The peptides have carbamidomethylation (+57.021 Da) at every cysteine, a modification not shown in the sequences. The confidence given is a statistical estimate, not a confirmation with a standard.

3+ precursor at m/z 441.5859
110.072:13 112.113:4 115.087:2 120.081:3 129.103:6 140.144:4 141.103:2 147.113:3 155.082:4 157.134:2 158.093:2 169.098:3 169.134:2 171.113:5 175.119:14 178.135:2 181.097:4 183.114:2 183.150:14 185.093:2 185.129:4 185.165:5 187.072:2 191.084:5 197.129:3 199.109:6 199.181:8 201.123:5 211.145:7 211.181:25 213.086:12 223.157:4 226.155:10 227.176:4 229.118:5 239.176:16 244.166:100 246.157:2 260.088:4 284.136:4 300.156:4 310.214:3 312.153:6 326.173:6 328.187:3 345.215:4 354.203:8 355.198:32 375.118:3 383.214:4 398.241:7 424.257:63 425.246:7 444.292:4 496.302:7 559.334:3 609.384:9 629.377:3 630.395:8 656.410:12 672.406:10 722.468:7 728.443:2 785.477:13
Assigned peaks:
175.12  y1
383.21  y3
496.30  y4
609.38  y5
722.47  y6
229.12  b2
158.09  y1-NH3
201.12  a2
110.07  H immonium
Rank 1: IDSGDLLLLAHR
ID confidence: very likely, 90%
Other possibilities: nothing close
Chemical formula: C58H99N17O18 | Matched intensity: 12% | Taxon: Streptomyces rimosus | Precursor neutral mass: 1321.736 Da | Order not shown by the fragments: I1-D2, S3-L6, A10-H11

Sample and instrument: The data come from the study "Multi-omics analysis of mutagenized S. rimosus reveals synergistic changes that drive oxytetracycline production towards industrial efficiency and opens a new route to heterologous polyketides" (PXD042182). This sample is of Streptomyces rimosus subsp. rimosus origin. The sample: material: cells. Proteolytic enzyme: trypsin. Spectrometer: Q Exactive HF. Charge deconvolution was applied to those fragments whose charge was readable.